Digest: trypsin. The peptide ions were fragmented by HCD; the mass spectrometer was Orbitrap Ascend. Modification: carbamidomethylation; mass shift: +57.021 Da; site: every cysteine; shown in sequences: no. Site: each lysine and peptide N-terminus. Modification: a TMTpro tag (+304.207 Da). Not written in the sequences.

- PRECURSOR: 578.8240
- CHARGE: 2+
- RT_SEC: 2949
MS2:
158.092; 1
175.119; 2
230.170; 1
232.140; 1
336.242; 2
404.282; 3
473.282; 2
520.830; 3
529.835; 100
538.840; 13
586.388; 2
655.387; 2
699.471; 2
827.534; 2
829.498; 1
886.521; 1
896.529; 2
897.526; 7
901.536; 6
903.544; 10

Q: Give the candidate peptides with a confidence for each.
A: VLS[Phospho]LQGR
Posterior probability: 99%

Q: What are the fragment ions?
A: 158.092 is y1-NH3, 175.119 is y1, 232.140 is y2, 404.282 is b1, 473.282 is y4, 529.835 is prec-H3PO4++, 586.388 is b3-H3PO4, 655.387 is y6-H3PO4, 699.471 is b4-H3PO4, 827.534 is b5-H3PO4

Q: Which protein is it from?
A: Ubiquitin carboxyl-terminal hydrolase MINDY-1 (MINDY1, Q8N5J2), residues 439 to 445.

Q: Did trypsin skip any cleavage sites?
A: Count: 0.

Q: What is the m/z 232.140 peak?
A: The ion observed at m/z 232.140 is y2. It represents the last 2 residues (GR), charge 1+.

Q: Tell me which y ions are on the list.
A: y1, y2 and y4.